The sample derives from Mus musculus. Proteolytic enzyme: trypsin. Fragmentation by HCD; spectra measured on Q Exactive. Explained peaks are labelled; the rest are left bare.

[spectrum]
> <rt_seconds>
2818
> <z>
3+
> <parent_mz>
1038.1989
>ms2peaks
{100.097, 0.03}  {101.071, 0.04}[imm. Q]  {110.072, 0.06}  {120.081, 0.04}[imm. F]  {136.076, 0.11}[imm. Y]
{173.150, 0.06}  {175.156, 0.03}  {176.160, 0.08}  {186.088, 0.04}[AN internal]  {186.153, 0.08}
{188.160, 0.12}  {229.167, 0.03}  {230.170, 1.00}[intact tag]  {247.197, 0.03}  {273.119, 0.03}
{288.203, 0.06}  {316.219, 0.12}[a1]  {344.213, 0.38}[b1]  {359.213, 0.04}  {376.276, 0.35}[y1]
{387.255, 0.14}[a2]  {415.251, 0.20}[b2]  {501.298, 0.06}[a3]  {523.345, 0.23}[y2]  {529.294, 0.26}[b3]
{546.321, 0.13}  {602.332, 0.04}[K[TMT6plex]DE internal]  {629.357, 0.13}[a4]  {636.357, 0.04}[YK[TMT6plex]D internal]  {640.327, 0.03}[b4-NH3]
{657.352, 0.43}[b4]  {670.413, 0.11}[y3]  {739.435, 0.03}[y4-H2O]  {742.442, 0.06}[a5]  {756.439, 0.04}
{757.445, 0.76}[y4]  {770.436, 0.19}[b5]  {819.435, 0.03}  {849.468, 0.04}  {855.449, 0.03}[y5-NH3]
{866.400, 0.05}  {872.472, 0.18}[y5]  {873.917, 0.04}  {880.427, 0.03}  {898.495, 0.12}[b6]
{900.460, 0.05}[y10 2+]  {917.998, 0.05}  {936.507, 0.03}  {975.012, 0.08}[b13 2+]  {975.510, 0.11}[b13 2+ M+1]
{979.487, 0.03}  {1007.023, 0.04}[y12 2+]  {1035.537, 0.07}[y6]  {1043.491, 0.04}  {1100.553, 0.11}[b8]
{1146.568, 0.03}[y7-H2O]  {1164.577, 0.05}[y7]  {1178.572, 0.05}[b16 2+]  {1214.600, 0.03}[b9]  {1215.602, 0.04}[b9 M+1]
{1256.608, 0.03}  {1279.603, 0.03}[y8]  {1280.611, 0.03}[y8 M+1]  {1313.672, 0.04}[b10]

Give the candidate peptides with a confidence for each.
* [TMT6plex]-NANQIQSDNVYK[TMT6plex]DEYN[Deamidated]SFFK[TMT6plex] | 99%

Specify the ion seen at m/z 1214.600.
m/z 1214.600 = b9; the first 9 residues (NANQIQSDN), charge 1+.

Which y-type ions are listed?
y1, y2, y3, y4, y5, y6, y7, y8, y10 and y12.

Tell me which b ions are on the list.
b1, b2, b3, b4, b5, b6, b8, b9, b10, b13 and b16.

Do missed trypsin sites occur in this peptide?
The peptide has 1, after K12.